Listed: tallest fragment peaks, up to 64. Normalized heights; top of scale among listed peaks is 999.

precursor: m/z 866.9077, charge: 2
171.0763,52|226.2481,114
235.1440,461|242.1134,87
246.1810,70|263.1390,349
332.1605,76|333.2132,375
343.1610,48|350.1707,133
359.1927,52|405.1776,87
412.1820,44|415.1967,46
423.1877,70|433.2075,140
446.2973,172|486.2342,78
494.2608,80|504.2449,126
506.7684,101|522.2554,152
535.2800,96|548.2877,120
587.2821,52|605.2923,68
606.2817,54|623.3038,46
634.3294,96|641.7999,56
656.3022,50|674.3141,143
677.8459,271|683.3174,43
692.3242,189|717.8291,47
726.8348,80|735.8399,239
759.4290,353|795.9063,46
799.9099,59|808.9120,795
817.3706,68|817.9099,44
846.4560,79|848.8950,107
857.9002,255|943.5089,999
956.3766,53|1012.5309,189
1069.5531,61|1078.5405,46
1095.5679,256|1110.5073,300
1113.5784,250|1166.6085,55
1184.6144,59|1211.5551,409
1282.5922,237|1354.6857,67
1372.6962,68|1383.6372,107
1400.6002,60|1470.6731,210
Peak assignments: 246.18: y2 +VK; 333.21: y3 +S; 446.30: y4 +I; 759.43: y7 +PSE; 846.46: y8 +S; 943.51: y9 +P; 1110.51: y10 +S(ph); 1211.56: y11 +T; 606.28: y11^2; 1282.59: y12 +A; 641.80: y12^2; 1383.64: y13 +T; 692.32: y13^2; 1470.67: y14 +S; 735.84: y14^2; 817.37: y15^2 +Y; 263.14: b2 +VY; 350.17: b3 +S; 522.26: b5 +TA; 623.30: b6 +T; 1400.60: b13; 1012.53: y10-H3PO4; 506.77: y10-H3PO4^2; 1113.58: y11-H3PO4; 1184.61: y12-H3PO4; 683.32: y13-H2O^2; 1372.70: y14-H3PO4; 726.83: y14-H2O^2; 332.16: b3-H2O; 433.21: b4-H2O; 504.24: b5-H2O; 605.29: b6-H2O; 956.38: b9-H2O; 235.14: a2; 494.26: a5; 817.91: precursor-H3PO4^2; 857.90: precursor-H2O^2; 423.19: int(YSTA)
Peptide call: VYSTATS(ph)PSPSEISVK
Confidence in the match: tentative
Runners-up: VYSTATS(ph)PSPSELSVK - tentative
I/L variants: identical fragment masses.
Precursor neutral mass: 1731.801 Da

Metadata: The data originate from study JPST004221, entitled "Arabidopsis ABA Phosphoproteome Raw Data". Biological source: Arabidopsis thaliana. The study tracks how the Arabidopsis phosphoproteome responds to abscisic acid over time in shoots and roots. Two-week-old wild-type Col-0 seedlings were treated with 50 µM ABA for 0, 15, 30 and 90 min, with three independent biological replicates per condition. Experimental condition: strain: Col-0; genotype: wild type; material: root; treatment: abscisic acid (ABA); dose: 50 µM; time: 0 min; extract: phosphopeptide enrichment (HAMMOC). Proteolysis: trypsin. The instrument in this experiment was Q Exactive; ions were fragmented by HCD.